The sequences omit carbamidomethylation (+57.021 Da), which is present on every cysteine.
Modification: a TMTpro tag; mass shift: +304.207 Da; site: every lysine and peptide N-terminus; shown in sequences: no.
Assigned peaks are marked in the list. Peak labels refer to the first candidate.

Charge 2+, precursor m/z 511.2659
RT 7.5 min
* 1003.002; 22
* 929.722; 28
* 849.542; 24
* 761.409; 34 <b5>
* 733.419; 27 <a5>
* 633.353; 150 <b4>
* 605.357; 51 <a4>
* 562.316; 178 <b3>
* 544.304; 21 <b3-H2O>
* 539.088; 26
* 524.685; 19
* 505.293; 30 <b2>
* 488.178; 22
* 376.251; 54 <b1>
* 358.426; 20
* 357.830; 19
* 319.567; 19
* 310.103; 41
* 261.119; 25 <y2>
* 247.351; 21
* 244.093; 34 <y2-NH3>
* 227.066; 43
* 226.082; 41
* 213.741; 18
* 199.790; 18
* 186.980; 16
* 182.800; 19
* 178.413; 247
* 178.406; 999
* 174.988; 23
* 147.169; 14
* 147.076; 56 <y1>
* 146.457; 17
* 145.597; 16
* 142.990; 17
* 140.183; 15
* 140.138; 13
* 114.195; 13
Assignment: AEGAQNQ (confidence 0.99)
Modified residues: only the fixed ones
Molecular formula: C35[13C]7H69N11[15N]2O16
Calculated mass: 1020.5161 Da
Precursor mass error: +1.1 ppm
Share of listed intensity explained: 27%
Bonds covered: 6 of 6
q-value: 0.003
Protein: Ribosome-binding protein 1 (RRBP1, Q9P2E9)
Observed mass: 1020.517 Da
Residues the ladder does not order: none

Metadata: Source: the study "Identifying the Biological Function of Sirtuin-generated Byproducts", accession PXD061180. Species sampled: Homo sapiens. Recorded for this sample: strain: HCT116; material: cell lysate; extract: soluble fraction after 48-58 °C heat gradient; multiplexed treatments: water control, O-acetyl-ADP-ribose, ADP-ribose, nicotinamide, NAD, AMP (1 mM each). Cleaved with trypsin. The fragmentation method was HCD, and the measurements were made on Orbitrap Fusion Lumos.